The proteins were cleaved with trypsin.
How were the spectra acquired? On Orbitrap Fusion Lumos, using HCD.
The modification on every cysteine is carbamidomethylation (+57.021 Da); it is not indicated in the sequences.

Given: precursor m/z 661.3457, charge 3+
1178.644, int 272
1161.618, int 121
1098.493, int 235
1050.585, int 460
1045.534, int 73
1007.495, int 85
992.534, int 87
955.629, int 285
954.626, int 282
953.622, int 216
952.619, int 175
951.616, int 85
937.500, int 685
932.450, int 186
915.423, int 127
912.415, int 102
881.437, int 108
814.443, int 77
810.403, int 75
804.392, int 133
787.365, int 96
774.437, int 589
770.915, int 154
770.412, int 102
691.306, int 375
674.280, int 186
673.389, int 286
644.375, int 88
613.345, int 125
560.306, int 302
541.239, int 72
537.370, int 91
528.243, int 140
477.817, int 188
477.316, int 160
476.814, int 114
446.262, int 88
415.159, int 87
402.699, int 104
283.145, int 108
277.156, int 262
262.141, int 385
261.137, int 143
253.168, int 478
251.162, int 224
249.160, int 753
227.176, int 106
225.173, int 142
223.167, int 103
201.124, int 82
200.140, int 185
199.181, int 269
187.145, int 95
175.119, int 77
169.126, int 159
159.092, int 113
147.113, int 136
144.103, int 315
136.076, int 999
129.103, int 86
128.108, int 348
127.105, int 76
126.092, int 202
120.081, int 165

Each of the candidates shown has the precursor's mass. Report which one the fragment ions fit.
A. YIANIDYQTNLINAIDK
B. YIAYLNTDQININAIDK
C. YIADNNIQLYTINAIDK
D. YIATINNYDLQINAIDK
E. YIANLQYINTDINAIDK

YIADNNIQLYTINAIDK, listed as C. Matched b and y ions: 6 for A, 6 for B, 14 for C, 6 for D and 6 for E.

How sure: high
Peak identities:
129.103,y1-H2O
136.076,imm. Y
147.113,y1
249.160,a2
262.141,y2
277.156,b2
415.159,int(ADNN)
446.262,y4
560.306,y5
673.389,y6
674.280,b6-NH3
691.306,b6
774.437,y7
787.365,b7-NH3
804.392,b7
915.423,b8-NH3
932.450,b8
937.500,y8
1045.534,b9
1050.585,y9
1161.618,y10-NH3
1178.644,y10